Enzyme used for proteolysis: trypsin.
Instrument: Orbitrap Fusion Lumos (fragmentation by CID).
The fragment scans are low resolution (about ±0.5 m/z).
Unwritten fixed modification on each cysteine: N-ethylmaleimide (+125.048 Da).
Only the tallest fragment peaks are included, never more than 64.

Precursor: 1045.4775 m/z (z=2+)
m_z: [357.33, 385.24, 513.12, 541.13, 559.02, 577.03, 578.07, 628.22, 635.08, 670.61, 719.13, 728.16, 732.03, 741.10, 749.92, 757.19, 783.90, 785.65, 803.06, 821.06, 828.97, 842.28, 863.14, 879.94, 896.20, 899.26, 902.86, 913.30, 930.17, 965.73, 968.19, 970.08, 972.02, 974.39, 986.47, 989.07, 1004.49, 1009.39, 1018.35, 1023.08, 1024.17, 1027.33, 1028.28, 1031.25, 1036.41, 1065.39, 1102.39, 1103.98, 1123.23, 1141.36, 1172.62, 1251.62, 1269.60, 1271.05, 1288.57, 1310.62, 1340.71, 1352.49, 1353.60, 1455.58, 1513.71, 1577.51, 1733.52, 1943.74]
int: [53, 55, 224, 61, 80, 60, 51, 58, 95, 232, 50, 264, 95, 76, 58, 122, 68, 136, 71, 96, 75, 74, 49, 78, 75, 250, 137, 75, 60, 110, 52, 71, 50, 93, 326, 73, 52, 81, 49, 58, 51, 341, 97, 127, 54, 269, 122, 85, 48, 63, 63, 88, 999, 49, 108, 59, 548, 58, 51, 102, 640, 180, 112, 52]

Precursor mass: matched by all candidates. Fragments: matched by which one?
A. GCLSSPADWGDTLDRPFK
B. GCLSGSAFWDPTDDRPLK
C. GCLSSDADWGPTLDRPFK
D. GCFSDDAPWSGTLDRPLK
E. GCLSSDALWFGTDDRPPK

Best fit: D

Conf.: 0.90
Marked peaks: {"357.33": "y3+", "513.12": "y4+", "628.22": "y5+", "635.08": "b5+", "670.61": "y12++", "728.16": "y13++", "732.03": "b6-H2O+", "741.10": "y6+", "749.92": "b6+", "785.65": "y14++", "803.06": "b7-H2O+", "821.06": "b7+", "842.28": "y7+", "899.26": "y8+", "902.86": "y16++", "986.47": "y9+", "1036.41": "precursor-H2O++", "1103.98": "b9+", "1172.62": "y10+", "1251.62": "y11-H2O+", "1269.60": "y11+", "1340.71": "y12+", "1455.58": "y13+", "1577.51": "b14+", "1733.52": "b15+", "1943.74": "b17+"}